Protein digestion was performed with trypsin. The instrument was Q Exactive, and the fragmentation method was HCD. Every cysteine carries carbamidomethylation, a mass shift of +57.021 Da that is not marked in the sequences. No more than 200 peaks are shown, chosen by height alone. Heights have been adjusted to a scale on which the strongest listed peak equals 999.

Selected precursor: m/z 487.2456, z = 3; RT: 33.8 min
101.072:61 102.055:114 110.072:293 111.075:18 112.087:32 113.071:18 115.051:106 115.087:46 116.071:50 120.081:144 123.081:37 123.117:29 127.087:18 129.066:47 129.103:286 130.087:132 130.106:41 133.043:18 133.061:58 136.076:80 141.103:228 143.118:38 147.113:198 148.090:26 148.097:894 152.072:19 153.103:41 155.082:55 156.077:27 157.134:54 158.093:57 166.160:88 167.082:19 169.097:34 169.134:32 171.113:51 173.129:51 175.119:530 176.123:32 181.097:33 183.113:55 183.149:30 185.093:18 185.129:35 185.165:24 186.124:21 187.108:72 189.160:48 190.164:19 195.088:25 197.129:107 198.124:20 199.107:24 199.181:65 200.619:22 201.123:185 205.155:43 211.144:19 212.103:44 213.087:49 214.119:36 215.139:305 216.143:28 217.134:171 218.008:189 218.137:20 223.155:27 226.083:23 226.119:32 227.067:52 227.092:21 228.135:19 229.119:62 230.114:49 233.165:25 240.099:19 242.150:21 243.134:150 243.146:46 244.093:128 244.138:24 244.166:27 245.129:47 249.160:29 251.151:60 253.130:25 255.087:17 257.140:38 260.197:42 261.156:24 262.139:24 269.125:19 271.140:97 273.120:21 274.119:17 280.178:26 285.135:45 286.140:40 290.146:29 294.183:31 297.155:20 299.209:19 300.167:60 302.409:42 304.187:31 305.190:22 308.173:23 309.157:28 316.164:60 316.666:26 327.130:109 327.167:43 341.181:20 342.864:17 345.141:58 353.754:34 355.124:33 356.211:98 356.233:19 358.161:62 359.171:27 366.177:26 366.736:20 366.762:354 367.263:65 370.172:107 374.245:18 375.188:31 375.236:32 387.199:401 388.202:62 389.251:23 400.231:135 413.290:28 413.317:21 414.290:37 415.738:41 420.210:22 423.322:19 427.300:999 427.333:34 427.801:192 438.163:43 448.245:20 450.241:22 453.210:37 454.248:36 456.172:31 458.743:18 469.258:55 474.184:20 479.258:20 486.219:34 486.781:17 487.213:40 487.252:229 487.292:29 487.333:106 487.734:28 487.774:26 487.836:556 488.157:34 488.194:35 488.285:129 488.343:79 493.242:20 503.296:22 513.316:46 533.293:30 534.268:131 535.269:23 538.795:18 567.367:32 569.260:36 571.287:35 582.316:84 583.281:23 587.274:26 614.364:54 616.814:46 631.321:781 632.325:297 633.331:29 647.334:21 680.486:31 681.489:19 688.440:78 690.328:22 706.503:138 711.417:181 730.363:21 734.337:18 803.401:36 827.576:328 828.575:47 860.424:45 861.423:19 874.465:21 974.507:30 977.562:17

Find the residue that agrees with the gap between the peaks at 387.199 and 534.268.
gap=147.069; residue=phenylalanine (F); residue mass=147.068

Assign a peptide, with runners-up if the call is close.
LEDQTK[GG]PFPDR
Confidence in the match: 0.99

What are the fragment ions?
175.119 is y1+; 290.146 is y2+; 387.199 is y3+; 534.268 is y4+; 631.321 is y5+; 316.164 is y5++; 974.507 is y7+; 243.134 is b2+; 358.161 is b3+; 587.274 is b5+; 158.093 is y1-NH3+; 273.120 is y2-NH3+; 370.172 is y3-NH3+; 569.260 is b5-H2O+; 215.139 is a2+; 730.363 is prec++; 327.130 is DQT-H2O internal; 345.141 is DQT internal; 474.184 is EDQT internal; 101.072 is Imm-Q; 102.055 is Imm-E; 112.087 is Imm-R-NH3; 120.081 is Imm-F; 176.123 is y1+ M+1; 216.143 is a2+ M+1; 244.138 is b2+ M+1; 316.666 is y5++ M+1; 388.202 is y3+ M+1; 535.269 is y4+ M+1; 632.325 is y5+ M+1; 633.331 is y5+ M+2

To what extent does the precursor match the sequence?
Theoretical m/z 487.2440; mass error +3.2 ppm.

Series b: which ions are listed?
b2, b3 and b5.